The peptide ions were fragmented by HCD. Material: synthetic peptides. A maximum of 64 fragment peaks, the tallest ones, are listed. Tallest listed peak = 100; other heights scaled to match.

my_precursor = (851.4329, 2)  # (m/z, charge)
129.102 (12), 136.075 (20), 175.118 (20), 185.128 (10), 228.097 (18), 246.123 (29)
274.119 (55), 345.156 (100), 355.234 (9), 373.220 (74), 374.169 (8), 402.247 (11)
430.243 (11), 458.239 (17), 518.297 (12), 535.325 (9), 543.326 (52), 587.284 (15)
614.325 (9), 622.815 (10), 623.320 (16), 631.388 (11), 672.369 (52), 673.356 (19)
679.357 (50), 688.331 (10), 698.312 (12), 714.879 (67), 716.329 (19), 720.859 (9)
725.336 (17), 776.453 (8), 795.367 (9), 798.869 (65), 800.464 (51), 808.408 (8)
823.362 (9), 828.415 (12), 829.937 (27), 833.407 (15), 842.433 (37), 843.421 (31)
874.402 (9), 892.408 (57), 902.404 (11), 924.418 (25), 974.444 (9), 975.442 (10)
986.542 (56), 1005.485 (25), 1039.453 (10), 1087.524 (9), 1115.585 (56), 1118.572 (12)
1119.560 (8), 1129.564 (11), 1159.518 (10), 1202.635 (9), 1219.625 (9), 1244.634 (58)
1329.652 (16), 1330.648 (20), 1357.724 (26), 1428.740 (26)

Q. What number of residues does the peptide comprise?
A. It contains 14 residues.

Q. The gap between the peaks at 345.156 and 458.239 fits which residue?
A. The observed gap, 113.083, agrees with the residue mass of leucine or isoleucine (L/I), 113.084.

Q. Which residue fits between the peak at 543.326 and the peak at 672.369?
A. The difference is 129.043, which corresponds to glutamate (E), residue mass 129.043.

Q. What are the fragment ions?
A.
175.118  y1 +R
373.220  y3 +PT
543.326  y5 +GL
672.369  y6 +E
800.464  y7 +K
986.542  y8 +W
1115.585  y9 +E
1244.634  y10 +E
622.815  y10^2
1357.724  y11 +L
679.357  y11^2
1428.740  y12 +A
714.879  y12^2
274.119  b2 +SW
345.156  b3 +A
458.239  b4 +L
587.284  b5 +E
716.329  b6 +E
902.404  b7 +W
1329.652  b11
698.312  b6-H2O
246.123  a2
430.243  a4
688.331  a6
842.433  parent-H2O^2
185.128  internal AL
623.320  y10^2 M+1
1330.648  b11 M+1

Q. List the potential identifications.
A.
* SWALEEWKEGLPTR [0.99]

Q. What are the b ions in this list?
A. b2, b3, b4, b5, b6, b7 and b11.

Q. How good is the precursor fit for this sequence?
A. The theoretical value, m/z 851.4334, yields a relative error of -0.6 ppm.

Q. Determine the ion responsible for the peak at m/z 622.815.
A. The ion observed at m/z 622.815 is y10^2. It represents the last 10 residues (EEWKEGLPTR), charge 2+.